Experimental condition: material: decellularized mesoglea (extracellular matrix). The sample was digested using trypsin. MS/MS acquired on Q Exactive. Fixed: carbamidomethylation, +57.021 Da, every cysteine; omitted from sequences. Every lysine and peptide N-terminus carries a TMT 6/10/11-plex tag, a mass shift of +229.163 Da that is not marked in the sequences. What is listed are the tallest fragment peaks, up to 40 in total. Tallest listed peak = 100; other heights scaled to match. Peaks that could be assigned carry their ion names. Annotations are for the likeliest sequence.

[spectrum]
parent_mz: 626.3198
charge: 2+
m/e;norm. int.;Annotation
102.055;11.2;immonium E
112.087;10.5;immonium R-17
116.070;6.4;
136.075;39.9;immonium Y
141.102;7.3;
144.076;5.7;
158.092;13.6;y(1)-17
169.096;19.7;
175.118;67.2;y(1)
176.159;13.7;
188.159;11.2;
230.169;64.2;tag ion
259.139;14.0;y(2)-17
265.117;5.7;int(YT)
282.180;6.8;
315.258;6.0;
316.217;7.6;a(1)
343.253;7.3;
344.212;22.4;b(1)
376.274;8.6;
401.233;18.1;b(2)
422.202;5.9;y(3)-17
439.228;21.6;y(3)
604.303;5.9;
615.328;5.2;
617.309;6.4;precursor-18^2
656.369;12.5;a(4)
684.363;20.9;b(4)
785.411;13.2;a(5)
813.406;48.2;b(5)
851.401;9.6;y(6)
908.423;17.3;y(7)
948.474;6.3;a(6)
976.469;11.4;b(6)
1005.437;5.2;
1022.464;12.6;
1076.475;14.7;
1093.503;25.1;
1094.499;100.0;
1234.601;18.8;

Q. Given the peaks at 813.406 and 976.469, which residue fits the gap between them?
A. Gap 163.063: tyrosine (Y), residue mass 163.063.

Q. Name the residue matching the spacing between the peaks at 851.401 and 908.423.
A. It works out to 57.022, which fits glycine (G) (residue mass 57.021).

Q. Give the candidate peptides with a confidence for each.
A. NGPWEYTR
Probability: 0.99
Other candidates: none in contention

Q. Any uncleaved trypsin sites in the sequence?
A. Zero.

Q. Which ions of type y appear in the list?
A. y1, y3, y6 and y7.

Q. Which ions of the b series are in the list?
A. b1, b2, b4, b5 and b6.

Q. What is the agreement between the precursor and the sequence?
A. Taking 626.3196 as the calculated m/z, the error equals +0.3 ppm.